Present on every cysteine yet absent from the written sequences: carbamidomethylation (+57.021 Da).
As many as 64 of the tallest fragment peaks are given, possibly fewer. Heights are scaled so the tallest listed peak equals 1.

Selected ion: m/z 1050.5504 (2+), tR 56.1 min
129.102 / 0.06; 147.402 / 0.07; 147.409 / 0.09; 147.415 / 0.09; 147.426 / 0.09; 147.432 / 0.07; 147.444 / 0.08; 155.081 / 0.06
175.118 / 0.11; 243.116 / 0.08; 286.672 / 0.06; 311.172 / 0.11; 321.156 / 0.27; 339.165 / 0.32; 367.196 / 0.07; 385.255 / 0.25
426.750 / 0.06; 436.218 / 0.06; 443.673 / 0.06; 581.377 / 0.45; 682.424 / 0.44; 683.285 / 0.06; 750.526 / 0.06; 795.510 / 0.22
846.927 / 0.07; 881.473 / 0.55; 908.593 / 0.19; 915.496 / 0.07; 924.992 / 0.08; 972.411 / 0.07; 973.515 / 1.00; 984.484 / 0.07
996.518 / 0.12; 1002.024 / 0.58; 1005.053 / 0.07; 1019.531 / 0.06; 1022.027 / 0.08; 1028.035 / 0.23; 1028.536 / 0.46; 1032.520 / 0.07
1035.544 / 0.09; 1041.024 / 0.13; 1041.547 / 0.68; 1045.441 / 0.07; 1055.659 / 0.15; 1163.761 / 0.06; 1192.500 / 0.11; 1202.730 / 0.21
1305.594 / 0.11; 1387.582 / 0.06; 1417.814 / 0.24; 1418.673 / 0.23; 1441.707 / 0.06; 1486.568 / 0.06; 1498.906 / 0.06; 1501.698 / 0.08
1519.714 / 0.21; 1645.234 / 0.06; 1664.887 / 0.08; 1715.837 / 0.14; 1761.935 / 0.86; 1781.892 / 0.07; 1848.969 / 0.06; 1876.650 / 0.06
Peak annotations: 175.118 [y1 +R], 385.255 [y3 +PL], 581.377 [y5 +PV], 682.424 [y6 +T], 795.510 [y7 +L], 908.593 [y8 +L], 1055.659 [y9 +F], 1202.730 [y10 +F], 1417.814 [y12 +SQ], 1664.887 [y14 +SC], 1761.935 [y15 +P], 881.473 [y15 2+], 1848.969 [y16 +S], 924.992 [y16 2+], 973.515 [y17 2+ +P], 1002.024 [y18 2+ +G], 155.081 [b2 +PG], 339.165 [b4 +PS], 436.218 [b5 +P], 683.285 [b7 +SC], 1045.441 [b10 +SQF], 1192.500 [b11 +F], 1305.594 [b12 +L], 1418.673 [b13 +L], 1519.714 [b14 +T], 1715.837 [b16 +PV], 321.156 [b4-H2O], 1501.698 [b14-H2O], 311.172 [a4], 1041.547 [precursor-H2O 2+]
Likeliest peptide: PGPSPSCSQFFLLTPVPLR [very strong]
Formula: C97H150N24O26S | Calculated mass: 2099.0874 Da

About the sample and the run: Experimental condition: run type: standard. Fragmentation = HCD. No biological sample was used; the peptides were synthesised.